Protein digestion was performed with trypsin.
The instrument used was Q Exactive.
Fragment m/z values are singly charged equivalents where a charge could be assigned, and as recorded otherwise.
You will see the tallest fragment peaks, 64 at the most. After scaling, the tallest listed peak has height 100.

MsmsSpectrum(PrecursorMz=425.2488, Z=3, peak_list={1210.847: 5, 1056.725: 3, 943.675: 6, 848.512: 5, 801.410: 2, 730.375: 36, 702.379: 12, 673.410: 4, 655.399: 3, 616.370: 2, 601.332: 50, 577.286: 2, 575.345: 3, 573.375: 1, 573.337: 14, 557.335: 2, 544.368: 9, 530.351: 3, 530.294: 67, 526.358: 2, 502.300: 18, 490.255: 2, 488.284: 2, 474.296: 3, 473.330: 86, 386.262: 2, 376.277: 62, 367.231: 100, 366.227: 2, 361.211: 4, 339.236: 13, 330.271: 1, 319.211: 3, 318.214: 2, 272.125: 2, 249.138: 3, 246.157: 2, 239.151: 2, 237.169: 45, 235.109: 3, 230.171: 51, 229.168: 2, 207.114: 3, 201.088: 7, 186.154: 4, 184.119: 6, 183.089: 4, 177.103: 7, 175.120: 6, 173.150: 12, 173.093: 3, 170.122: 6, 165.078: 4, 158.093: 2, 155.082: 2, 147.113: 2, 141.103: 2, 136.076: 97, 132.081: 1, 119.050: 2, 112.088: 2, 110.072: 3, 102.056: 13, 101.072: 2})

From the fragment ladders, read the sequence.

The precursor at m/z 425.2488 with charge 3+ has a neutral mass of 1272.725 Da.

Here is the y series, read from the C-terminus and starting from water plus a proton (19.018):
y1 376.277: +357.259 = K(+229.16)
y2 473.330: +97.053 = P
y3 544.368: +71.038 = A
y4 673.410: +129.042 = E
Intact peptide (MH+) less the final y ion: 600.32 = a gap of unknown composition

In the b series, reading runs from the N-terminus and begins at a proton (1.007):
b1 367.231: +366.224 = H with the terminal +229.16
b2 530.294: +163.063 = Y
b3 601.332: +71.038 = A
b4 730.375: +129.043 = E
b5 801.410: +71.035 = A
The whole peptide (MH+ - H2O) lies 454.31 above the last b ion, matching possibly K(+229.16) + P (order not shown)

Spectrum assigned to [TMT6plex]-HYAEAPK[TMT6plex] (calc. 1272.723 Da).

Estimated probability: 99%
Peak annotations:
102.06,imm(E)
110.07,imm(H)
136.08,imm(Y)
173.09,int. AE-CO
184.12,b_1^2
201.09,int. AE
207.11,int. YA-CO
230.17,whole tag
235.11,int. YA
237.17,y_2^2
272.13,int. AEA
339.24,a_1
367.23,b_1
376.28,y_1
473.33,y_2
502.30,a_2
526.36,y_3-H2O
530.29,b_2
544.37,y_3
573.34,a_3
601.33,b_3
655.40,y_4-H2O
673.41,y_4
702.38,a_4
730.38,b_4
801.41,b_5